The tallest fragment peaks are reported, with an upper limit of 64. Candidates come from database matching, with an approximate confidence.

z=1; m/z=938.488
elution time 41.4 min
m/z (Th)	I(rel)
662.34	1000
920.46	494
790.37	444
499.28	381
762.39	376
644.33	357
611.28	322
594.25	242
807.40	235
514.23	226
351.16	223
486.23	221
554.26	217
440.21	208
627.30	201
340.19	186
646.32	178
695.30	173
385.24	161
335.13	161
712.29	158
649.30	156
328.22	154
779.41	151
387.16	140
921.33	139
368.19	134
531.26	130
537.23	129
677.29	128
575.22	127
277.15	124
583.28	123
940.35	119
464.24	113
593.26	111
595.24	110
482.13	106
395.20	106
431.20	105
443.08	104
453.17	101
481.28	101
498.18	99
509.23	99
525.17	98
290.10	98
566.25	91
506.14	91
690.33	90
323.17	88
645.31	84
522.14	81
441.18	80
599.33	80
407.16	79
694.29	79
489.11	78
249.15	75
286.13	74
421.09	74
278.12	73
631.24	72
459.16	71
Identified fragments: y3 at 328.22; y4 at 385.24; y5 at 499.28; y6 at 662.34; b2 at 277.15; b3 at 440.21; b4 at 554.26; b5 at 611.28; b7 at 807.40; y6-NH3 at 645.31; b4-NH3 at 537.23; b5-H2O at 593.26; b5-NH3 at 594.25; b6-H2O at 690.33; b7-NH3 at 790.37; a2 at 249.15; a5 at 583.28; a7 at 779.41; prec-H2O at 920.46; internal YNG at 335.13; internal NGPV at 368.19
Sequence: YIYNGPVL
Reliability: 99%
PTMs: none
Matched intensity: 47%
Backbone bonds with an ion: 5 of 7
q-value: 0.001
Species: Homo sapiens

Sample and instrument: Origin (species): Homo sapiens. Conditions of this sample: material: pleural effusion cells; clinical group: epithelioid malignant pleural mesothelioma; extract: HLA class I peptides (W6/32 immunoprecipitation). A protease was not used on the sample before the peptides were measured. The data come from Bruker Daltonics timsTOF series.